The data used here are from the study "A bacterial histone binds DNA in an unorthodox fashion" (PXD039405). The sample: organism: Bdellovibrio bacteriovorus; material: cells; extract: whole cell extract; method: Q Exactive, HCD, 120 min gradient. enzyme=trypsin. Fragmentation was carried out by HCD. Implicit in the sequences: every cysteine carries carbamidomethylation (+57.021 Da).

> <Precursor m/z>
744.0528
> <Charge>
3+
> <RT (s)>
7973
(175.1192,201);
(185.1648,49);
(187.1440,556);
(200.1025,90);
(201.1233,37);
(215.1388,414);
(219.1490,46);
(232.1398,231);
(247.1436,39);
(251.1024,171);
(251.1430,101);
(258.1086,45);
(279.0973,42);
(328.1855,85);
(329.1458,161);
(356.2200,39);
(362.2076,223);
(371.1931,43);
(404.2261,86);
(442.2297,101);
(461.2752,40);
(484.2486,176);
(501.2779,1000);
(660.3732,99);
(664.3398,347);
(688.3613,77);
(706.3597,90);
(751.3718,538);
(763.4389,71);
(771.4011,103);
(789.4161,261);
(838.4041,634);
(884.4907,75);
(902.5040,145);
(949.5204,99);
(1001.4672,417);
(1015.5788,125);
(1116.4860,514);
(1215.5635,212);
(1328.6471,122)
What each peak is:
- 175.1192: y1
- 404.2261: y3
- 501.2779: y4
- 251.1430: y4++
- 664.3398: y5
- 751.3718: y6
- 838.4041: y7
- 1001.4672: y8
- 1116.4860: y9
- 1215.5635: y10
- 1328.6471: y11
- 215.1388: b2
- 362.2076: b3
- 461.2752: b4
- 660.3732: b6
- 789.4161: b7
- 902.5040: b8
- 1015.5788: b9
- 484.2486: y4-NH3
- 771.4011: b7-H2O
- 884.4907: b8-H2O
- 187.1440: a2
- 200.1025: int. AQ
- 219.1490: int. FV-CO
- 247.1436: int. FV
- 251.1024: int. YS
- 258.1086: int. QE
- 279.0973: int. DY
- 328.1855: int. LVD
- 329.1458: int. AQE
- 356.2200: int. EIL
- 371.1931: int. QEI
- 442.2297: int. AQEI
Sequence: TLFVAQEILVDYSSYPTQR (prob. 0.99)
PTMs: none
Molecular formula: C102H156N24O32
Matched intensity: 92%
Backbone bonds with an ion: 15 of 18
Organism: Bdellovibrio bacteriovorus
Neutral mass: 2229.137 Da